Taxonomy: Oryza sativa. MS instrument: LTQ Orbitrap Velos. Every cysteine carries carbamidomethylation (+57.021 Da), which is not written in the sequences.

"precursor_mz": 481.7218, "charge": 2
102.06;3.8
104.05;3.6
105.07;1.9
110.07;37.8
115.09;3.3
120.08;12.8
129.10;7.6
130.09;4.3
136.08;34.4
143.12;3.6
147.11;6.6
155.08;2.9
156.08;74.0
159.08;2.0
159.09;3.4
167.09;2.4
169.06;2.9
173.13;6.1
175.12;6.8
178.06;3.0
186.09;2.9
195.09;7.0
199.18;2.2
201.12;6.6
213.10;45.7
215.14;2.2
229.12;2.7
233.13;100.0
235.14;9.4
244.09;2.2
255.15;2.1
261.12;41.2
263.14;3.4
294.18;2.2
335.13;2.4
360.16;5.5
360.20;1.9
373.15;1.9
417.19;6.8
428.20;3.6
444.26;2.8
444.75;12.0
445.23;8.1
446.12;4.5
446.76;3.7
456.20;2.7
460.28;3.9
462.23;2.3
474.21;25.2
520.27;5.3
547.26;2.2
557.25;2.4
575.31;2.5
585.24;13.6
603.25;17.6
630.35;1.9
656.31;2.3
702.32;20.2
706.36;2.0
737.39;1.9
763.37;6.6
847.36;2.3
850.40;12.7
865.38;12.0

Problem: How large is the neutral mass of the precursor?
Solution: 961.429 Da, the result of (m/z minus 1.00728) times 2.

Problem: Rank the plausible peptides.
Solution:
1. PYVQT(ph)FK (confident)

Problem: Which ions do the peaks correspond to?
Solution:
F immonium: 120.08
y1-H2O: 129.10
y1-NH3: 130.09
Y immonium: 136.08
y1: 147.11
a2: 233.13
int(YV-CO): 235.14
b2: 261.12
int(YV): 263.14
y2: 294.18
y4-H2O: 585.24
y4: 603.25
y5: 702.32
y6-H2O: 847.36
y6: 865.38

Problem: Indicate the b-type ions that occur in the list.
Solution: b2.

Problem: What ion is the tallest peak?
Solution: m/z 233.13 is identified as a2, representing the first 2 residues (PY), charge 1+, minus CO.